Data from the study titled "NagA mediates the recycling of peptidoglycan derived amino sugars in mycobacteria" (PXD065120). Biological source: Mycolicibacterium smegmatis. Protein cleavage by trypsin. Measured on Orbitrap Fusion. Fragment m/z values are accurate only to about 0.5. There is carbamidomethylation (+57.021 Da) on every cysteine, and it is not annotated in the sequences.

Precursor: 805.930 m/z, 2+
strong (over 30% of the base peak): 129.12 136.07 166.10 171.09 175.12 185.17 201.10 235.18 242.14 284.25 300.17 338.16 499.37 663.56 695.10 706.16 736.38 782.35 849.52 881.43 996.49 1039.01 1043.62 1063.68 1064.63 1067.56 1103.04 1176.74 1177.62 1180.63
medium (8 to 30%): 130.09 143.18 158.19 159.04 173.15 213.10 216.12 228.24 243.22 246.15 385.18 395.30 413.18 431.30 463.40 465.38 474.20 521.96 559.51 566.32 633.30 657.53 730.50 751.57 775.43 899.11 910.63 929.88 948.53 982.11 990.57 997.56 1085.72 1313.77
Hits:
  AEPHIDVIAVEVYR 99%
Mods: none | Formula: C73H115N19O22 | Theoretical neutral mass: 1609.8464 Da | Species: Mycolicibacterium smegmatis
Peaks accounted for: {"imm(Y)": 136.07, "y1-NH3": 158.19, "a2": 173.15, "y1": 175.12, "b2": 201.10, "y2": 338.16, "y4": 566.32, "y11²⁺": 657.53, "y12²⁺": 706.16, "y6": 736.38, "y7": 849.52, "y8": 948.53, "y9": 1063.68, "y9 iso1": 1064.63, "y10": 1176.74, "y10 iso1": 1177.62, "y11": 1313.77}